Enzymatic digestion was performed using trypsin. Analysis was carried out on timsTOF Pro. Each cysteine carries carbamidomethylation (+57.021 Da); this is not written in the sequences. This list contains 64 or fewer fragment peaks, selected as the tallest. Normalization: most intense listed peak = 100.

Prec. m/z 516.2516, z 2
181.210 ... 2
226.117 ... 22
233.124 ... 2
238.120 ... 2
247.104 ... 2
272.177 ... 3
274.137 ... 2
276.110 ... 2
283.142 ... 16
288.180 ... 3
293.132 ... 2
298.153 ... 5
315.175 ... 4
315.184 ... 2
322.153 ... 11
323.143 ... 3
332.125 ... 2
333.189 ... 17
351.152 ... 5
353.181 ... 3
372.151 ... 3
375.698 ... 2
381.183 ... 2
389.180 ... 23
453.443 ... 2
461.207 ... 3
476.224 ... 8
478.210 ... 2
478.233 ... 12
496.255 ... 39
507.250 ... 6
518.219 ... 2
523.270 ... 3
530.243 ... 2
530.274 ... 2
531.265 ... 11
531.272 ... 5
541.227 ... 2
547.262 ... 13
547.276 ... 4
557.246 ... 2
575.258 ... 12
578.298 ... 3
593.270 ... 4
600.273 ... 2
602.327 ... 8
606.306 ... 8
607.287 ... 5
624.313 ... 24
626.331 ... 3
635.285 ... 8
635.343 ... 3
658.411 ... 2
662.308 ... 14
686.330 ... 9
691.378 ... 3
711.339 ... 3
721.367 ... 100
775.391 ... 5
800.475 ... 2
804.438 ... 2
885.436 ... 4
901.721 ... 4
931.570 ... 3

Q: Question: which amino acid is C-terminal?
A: Residue: lysine (K).

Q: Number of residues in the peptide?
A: Residue count: 7.

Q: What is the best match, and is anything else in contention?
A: {"FYPQYWK": "95%"}

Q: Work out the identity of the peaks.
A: {"226.117": "internal-PQ", "283.142": "a2", "293.132": "b2-H2O", "315.184": "y2-H2O", "333.189": "y2", "389.180": "internal-YPQ", "478.210": "internal-QYW", "496.255": "y3", "507.250": "prec-H2O²⁺", "575.258": "internal-PQYW", "606.306": "y4-H2O", "607.287": "y4-NH3", "624.313": "y4", "721.367": "y5"}

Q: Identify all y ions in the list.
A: y2, y3, y4 and y5.

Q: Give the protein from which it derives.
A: Mannan polymerase complex subunit mnn9 (mnn9, O36022), residues 77 to 83.

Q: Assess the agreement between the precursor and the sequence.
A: The theoretical m/z is 516.2529, which gives an error of -2.5 ppm.